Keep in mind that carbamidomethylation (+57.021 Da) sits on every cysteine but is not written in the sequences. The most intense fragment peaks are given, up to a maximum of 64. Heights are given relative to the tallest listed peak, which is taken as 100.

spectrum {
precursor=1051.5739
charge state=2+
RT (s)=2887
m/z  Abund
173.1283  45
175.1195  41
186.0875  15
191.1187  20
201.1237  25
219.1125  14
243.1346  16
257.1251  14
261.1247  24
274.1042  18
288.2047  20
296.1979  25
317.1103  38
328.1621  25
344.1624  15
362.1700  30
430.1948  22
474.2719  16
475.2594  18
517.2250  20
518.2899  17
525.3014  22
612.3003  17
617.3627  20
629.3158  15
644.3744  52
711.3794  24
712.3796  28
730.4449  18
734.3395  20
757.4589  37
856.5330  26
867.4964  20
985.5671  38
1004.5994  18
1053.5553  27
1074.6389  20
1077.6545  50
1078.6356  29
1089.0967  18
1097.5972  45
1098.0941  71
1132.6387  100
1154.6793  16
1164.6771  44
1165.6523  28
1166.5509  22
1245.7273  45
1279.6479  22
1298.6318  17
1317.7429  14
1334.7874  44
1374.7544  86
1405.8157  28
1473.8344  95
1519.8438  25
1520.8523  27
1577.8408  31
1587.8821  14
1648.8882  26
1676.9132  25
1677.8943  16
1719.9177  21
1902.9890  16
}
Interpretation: ANAAVVEMELATLMVIGTLR
Match probability: 0.90
Formula: C91H160N24O28S2
Precursor error: +2.7 ppm
Intensity explained: 7%
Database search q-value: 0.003
Residues the ladder does not order: A1-N2, V5-L10, A11-T18
Identified fragments:
ion	m/z
y1	175.1195
y2	288.2047
y10	1074.6389
b2	186.0875
b3	257.1251
b4	328.1621

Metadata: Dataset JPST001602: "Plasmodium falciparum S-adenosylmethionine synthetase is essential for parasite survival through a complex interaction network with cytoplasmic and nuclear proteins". Sample conditions: organism: Plasmodium falciparum; strain: NF54; extract: streptavidin pull-down of biotinylated proteins; method: nanoLC-MS/MS Orbitrap Exploris 480 DDA positive mode. The digesting enzyme was trypsin. MS2 fragmentation method: HCD.